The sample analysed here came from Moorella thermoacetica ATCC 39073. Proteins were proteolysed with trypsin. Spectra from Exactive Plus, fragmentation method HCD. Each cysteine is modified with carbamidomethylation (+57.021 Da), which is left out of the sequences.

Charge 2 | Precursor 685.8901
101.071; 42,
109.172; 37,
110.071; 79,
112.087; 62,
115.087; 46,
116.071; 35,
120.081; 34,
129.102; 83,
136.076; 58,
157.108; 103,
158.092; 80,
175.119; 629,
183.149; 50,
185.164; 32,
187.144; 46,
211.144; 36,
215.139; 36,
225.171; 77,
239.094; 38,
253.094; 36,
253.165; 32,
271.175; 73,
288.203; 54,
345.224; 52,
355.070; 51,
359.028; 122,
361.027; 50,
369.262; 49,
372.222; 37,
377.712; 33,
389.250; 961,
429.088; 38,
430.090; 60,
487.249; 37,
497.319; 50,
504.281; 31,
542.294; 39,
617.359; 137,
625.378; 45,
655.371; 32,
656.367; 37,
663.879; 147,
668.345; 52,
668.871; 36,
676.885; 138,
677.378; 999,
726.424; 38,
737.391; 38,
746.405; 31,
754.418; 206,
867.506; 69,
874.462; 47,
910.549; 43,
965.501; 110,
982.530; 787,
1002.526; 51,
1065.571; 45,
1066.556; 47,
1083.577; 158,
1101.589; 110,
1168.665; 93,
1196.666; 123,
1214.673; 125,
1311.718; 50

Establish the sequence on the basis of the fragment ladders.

Precursor: m/z 685.8901; charge: 2+; neutral mass: 1369.766 Da.

Here is the y series, read from the C-terminus and starting from water plus a proton (19.018):
y1 175.119: +156.101 = R
y2 288.203: +113.084 = L/I
y3 389.250: +101.047 = T
y4 504.281: +115.031 = D
y5 617.359: +113.078 = L/I
y6 746.405: +129.046 = E
y7 874.462: +128.057 = Q
y8 1002.526: +128.064 = Q
y9 1101.589: +99.063 = V
y10 1214.673: +113.084 = L/I
MH+ - last y ion: 156.10 = R

Start at 1.007 (a proton) and follow the b series from the N-terminus:
b? 369.262: +368.255 = residues left unassigned
b? 497.319: +128.057 = Q
b? 625.378: +128.059 = Q
b? 754.418: +129.040 = E
b? 867.506: +113.088 = L/I
b? 982.530: +115.024 = D
b? 1083.577: +101.047 = T
b? 1196.666: +113.089 = L/I
Subtract the last b ion from the whole peptide (MH+, less water): 156.10 = R

Peptide: RIVQQEIDTIR | calculated mass: 1369.768 Da. Note that the steps do not separate L from I.

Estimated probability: 99%
Peak annotations:
  101.071 Q immonium
  112.087 R-NH3 immonium
  157.108 y1-H2O
  158.092 y1-NH3
  175.119 y1
  187.144 internal TI-CO
  215.139 internal TI
  253.165 b2-NH3
  271.175 y2-NH3
  288.203 y2
  369.262 b3
  372.222 y3-NH3
  377.712 b6²⁺
  389.250 y3
  487.249 y4-NH3
  497.319 b4
  504.281 y4
  542.294 b9²⁺
  617.359 y5
  625.378 b5
  676.885 precursor-H2O²⁺
  677.378 precursor-NH3²⁺
  726.424 a6
  737.391 b6-NH3
  746.405 y6
  754.418 b6
  867.506 b7
  874.462 y7
  965.501 b8-NH3
  982.530 b8
  1002.526 y8
  1065.571 b9-H2O
  1066.556 b9-NH3
  1083.577 b9
  1101.589 y9
  1168.665 a10
  1196.666 b10
  1214.673 y10